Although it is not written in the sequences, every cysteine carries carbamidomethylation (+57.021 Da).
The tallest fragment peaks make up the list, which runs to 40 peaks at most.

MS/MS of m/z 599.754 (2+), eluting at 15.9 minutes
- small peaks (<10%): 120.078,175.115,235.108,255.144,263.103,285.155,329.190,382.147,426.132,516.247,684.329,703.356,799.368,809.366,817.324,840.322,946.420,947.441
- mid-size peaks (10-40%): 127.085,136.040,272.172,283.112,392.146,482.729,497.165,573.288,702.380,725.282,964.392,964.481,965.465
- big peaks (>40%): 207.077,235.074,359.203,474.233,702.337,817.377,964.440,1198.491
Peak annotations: y2 = 272.172, y3 = 359.203, y4 = 474.233, y5 = 573.288, y6 = 702.337, y7 = 817.377, y8 = 964.440, y8++ = 482.729, b2 = 235.074, b3 = 382.147, b4 = 497.165, b6 = 725.282, b7 = 840.322, y2-NH3 = 255.144, y6-H2O = 684.329, y7-H2O = 799.368, y8-H2O = 946.420, a2 = 207.077, int. FD-CO = 235.108, int. FD = 263.103, int. FDE = 392.146, int. M[Dioxidation]FD = 426.132, F immonium = 120.078
Plausible peptides:
  AM[Dioxidation]FDEVDSPR (90%)
Modifications: dioxidation on M2
Elemental formula: C49H75N13O20S
Explained intensity: 65%
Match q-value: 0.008
Measured neutral mass: 1197.493 Da

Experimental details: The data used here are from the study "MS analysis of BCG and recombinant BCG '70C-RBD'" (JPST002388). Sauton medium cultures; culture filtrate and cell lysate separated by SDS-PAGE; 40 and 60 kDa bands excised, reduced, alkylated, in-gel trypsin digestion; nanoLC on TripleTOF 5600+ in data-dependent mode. The sample: organism: Mycobacterium bovis BCG; medium: Sauton medium; extract: SDS-PAGE gel band, in-gel trypsin digest. Enzyme used for proteolysis: trypsin. Acquired on TripleTOF 5600.